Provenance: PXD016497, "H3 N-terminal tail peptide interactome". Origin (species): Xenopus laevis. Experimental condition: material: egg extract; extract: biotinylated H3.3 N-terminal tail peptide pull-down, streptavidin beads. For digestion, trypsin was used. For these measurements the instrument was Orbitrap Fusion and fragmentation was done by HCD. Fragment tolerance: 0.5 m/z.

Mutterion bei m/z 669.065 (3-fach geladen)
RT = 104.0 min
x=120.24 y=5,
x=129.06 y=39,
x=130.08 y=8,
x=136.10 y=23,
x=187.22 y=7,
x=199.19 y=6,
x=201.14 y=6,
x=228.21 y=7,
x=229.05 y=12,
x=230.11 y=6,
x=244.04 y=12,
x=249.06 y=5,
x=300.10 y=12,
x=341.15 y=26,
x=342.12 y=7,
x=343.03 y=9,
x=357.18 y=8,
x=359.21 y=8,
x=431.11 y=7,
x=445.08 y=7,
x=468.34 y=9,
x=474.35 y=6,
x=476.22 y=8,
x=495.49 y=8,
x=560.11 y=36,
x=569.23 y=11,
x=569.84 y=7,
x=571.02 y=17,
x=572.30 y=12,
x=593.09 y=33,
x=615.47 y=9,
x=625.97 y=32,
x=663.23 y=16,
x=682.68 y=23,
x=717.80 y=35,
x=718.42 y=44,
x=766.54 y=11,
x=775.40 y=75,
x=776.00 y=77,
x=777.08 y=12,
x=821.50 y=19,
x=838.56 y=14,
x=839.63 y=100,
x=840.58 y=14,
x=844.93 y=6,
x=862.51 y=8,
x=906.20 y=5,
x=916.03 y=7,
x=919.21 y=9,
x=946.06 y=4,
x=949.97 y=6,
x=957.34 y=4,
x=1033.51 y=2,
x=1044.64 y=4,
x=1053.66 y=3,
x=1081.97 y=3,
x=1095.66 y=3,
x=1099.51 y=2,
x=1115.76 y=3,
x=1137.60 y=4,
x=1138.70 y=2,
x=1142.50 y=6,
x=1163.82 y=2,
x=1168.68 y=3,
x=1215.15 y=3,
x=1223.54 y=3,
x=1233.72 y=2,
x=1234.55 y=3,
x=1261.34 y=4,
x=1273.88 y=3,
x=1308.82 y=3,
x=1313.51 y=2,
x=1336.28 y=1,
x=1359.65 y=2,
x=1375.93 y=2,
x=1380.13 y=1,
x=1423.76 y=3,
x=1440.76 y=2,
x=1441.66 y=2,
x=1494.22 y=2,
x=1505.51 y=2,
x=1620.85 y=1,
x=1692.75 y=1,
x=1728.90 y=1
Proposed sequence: [+42.0106]-ADVKDALLSVLPTIRVPR [high, 99%]
Chemical formula: C90H157N25O26
Calculated monoisotopic mass: 2004.1732 Da
Explained intensity: 49%
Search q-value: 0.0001
Ions assigned: 838.56: y7; 476.22: y8++ +L; 1137.60: y10 +SV; 569.23: y10++; 625.97: y11++ +L; 682.68: y12++ +L; 718.42: y13++ +A; 775.40: y14++ +D; 839.63: y15++ +K; 560.11: y15+++; 593.09: y16+++ +V; 229.05: b2 +[+42.0106]-AD; 571.02: b5 +VKD; 916.03: b17++; 821.50: y7-NH3; 1233.72: y11-NH3; 766.54: y14-H2O++; 201.14: a2; 300.10: a3; 663.23: p-H2O+++; 1138.70: y10 isotope